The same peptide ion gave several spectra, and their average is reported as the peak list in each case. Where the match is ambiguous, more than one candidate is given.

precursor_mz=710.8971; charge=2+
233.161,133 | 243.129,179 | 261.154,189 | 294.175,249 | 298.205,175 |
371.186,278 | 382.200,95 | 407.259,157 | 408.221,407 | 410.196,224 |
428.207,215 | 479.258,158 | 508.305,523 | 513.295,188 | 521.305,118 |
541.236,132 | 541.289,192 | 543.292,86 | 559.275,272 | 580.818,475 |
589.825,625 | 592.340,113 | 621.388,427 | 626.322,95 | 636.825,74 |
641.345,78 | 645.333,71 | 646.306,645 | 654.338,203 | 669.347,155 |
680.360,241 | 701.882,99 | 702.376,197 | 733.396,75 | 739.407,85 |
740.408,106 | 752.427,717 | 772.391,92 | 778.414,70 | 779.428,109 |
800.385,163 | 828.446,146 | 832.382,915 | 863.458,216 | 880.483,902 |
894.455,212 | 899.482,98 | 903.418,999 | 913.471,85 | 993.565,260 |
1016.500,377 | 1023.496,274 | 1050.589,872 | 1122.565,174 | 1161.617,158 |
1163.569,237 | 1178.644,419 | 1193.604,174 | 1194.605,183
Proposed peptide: LEQGLQMLTIFK
Assignment confidence: 0.99
Could also be: -
Molecular formula: C65H109N15O18S | Calculated mass: 1419.7796 Da | Backbone bonds with an ion: 9 of 11 | Order taken from the database: L1-E2, F11-K12
Interpreted peaks:
233.161,133 (int. IF-CO) | 243.129,179 (b2) | 261.154,189 (int. IF) | 294.175,249 (y2) | 298.205,175 (?) |
371.186,278 (b3) | 382.200,95 (?) | 407.259,157 (y3) | 408.221,407 (?) | 410.196,224 (b4-H2O) |
428.207,215 (b4) | 479.258,158 (?) | 508.305,523 (y4) | 513.295,188 (a5) | 521.305,118 (?) |
541.236,132 (?) | 541.289,192 (b5) | 543.292,86 (?) | 559.275,272 (?) | 580.818,475 (y10-H2O++) |
589.825,625 (y10++) | 592.340,113 (?) | 621.388,427 (y5) | 626.322,95 (?) | 636.825,74 (?) |
641.345,78 (a6) | 645.333,71 (y11-H2O++) | 646.306,645 (?) | 654.338,203 (?) | 669.347,155 (b6) |
680.360,241 (?) | 701.882,99 (precursor-H2O++) | 702.376,197 (precursor-NH3++) | 733.396,75 (?) | 739.407,85 (?) |
740.408,106 (?) | 752.427,717 (y6) | 772.391,92 (a7) | 778.414,70 (?) | 779.428,109 (?) |
800.385,163 (b7) | 828.446,146 (?) | 832.382,915 (?) | 863.458,216 (y7-NH3) | 880.483,902 (y7) |
894.455,212 (?) | 899.482,98 (?) | 903.418,999 (?) | 913.471,85 (b8) | 993.565,260 (y8) |
1016.500,377 (?) | 1023.496,274 (?) | 1050.589,872 (y9) | 1122.565,174 (?) | 1161.617,158 (y10-NH3) |
1163.569,237 (?) | 1178.644,419 (y10) | 1193.604,174 (?) | 1194.605,183 (?)

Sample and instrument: The sample was taken from Zea mays. Precursor fragmentation: CID.